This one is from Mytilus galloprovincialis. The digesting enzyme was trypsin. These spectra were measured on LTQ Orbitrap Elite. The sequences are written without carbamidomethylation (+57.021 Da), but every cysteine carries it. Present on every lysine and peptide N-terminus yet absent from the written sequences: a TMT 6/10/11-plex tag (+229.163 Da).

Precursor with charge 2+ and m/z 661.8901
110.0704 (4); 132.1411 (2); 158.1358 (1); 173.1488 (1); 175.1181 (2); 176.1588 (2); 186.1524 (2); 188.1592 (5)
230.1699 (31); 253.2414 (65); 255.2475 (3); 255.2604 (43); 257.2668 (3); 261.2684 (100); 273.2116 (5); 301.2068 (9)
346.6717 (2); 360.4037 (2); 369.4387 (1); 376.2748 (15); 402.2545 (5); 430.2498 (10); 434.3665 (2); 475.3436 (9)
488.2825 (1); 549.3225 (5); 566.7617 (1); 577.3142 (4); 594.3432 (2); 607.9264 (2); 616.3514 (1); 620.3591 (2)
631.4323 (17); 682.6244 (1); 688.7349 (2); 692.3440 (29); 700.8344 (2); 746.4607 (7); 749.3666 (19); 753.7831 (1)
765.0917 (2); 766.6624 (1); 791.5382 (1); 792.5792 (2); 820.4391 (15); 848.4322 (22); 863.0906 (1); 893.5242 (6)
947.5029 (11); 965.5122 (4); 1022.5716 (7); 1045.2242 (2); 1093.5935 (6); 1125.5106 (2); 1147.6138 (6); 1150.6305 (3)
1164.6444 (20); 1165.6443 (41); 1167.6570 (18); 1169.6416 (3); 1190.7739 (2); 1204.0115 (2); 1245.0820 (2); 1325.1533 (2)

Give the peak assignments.
376.2748,y1 +K
475.3436,y2 +V
631.4323,y4 +GV
746.4607,y5 +D
893.5242,y6 +F
1022.5716,y7 +E
301.2068,b1 +A
430.2498,b2 +E
577.3142,b3 +F
692.3440,b4 +D
749.3666,b5 +G
848.4322,b6 +V
947.5029,b7 +V
273.2116,a1
402.2545,a2
549.3225,a3
820.4391,a6
230.1699,tag ion

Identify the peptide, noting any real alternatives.
- AEFDGVVK: firm

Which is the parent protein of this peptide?
Thioredoxin (MGAL_10B011122, A0A8B6H5W0), residues 9 to 16 (not unique: other genes encoding it, 1).

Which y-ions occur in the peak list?
y1, y2, y4, y5, y6 and y7.